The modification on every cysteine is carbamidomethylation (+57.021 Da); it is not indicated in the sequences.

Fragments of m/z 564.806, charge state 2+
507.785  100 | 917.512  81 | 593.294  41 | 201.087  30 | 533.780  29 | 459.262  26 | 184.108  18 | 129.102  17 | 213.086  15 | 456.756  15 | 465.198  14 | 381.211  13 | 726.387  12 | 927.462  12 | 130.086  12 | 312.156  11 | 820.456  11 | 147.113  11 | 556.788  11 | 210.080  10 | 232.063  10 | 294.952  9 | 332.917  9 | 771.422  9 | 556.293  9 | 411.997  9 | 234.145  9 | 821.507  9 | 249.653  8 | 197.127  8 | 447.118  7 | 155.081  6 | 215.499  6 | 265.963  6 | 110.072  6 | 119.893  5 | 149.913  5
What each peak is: y1-H2O = 129.102 | y1-NH3 = 130.086 | y1 = 147.113 | a2 = 184.108 | internal PV = 197.127 | internal PD = 213.086 | y2 = 234.145 | y3 = 381.211 | y8++ = 459.262 | y9++ = 507.785 | precursor-NH3++ = 556.293 | y5 = 593.294 | y7 = 820.456 | y8 = 917.512
Call: NPPVKPDFSK, probability 99%
Bond coverage: 7 of 9
Measured neutral mass: 1127.597 Da
Order taken from the database: V4-K5, P6-D7

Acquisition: Biological source: Homo sapiens. Fragmentation by HCD.